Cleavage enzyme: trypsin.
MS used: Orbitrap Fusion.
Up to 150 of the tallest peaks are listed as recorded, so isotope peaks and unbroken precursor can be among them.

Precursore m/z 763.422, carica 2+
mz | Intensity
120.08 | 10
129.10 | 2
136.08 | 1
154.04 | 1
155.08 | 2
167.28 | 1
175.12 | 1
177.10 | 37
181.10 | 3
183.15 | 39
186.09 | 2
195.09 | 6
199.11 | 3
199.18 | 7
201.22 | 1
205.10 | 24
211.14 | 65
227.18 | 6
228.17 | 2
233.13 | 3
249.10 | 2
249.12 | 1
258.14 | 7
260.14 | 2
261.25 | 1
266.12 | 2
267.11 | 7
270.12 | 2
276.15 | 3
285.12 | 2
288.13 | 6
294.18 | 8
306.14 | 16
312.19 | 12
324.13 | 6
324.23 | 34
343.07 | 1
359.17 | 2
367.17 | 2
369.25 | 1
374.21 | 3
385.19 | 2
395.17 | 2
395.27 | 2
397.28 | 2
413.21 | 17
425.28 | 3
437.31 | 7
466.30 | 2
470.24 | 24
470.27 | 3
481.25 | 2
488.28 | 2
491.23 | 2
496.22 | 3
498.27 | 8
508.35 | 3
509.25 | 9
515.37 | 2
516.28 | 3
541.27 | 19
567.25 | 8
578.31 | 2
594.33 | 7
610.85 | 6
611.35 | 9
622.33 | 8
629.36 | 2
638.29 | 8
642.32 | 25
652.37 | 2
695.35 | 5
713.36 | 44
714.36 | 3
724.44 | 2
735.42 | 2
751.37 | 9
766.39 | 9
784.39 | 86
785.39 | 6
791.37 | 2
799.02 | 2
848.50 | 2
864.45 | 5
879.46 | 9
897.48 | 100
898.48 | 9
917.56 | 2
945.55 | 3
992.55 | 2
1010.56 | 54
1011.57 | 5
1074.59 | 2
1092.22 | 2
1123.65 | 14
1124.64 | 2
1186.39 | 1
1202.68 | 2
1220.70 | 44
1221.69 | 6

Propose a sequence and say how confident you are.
{"GFTPLILAATAGHEK": "confident, 99%"}

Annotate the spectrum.
ion	m/z
y9	897.48
y8	784.39
int(PL)	211.14
y10	1010.56
y12	1220.70
y7	713.36
int(PL-CO)	183.15
a2	177.10
int(PLI)	324.23
y6	642.32
y4	470.24
b2	205.10
y5	541.27
y3	413.21
b3	306.14
y11	1123.65
int(TPL)	312.19
imm F	120.08
y9 M+1	898.48
y8-H2O	766.39
b6-H2O	611.35
y9-H2O	879.46
int(TPL-H2O)	294.18
b5-H2O	498.27
int(PLIL)	437.31
int(LI-CO)	199.18
int(HE)	267.11
y2-H2O	258.14
b3-H2O	288.13
y8 M+1	785.39
y12 M+1	1221.69
int(LI)	227.18
int(GH)	195.09
y12²⁺	610.85
int(GHE)	324.13
y7-H2O	695.35
y10 M+1	1011.57
int(TP)	199.11
int(TP-H2O)	181.10
int(PLILA)	508.35
y2	276.15
int(TPLI)	425.28
y7 M+1	714.36
b5	516.28
y13-H2O²⁺	652.37
y10-H2O	992.55
y1-H2O	129.10
a5	488.28
int(AGHE)	395.17
b4-H2O	385.19
y12-H2O	1202.68
b6	629.36
int(HE-H2O)	249.10
int(AGH)	266.12
int(TAGH)	367.17
b7-H2O	724.44
int(ILAA)	369.25
int(FT)	249.12

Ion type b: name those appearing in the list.
b2, b3, b5 and b6.

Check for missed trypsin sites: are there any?
Missed sites: 0.

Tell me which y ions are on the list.
y2, y3, y4, y5, y6, y7, y8, y9, y10, y11 and y12.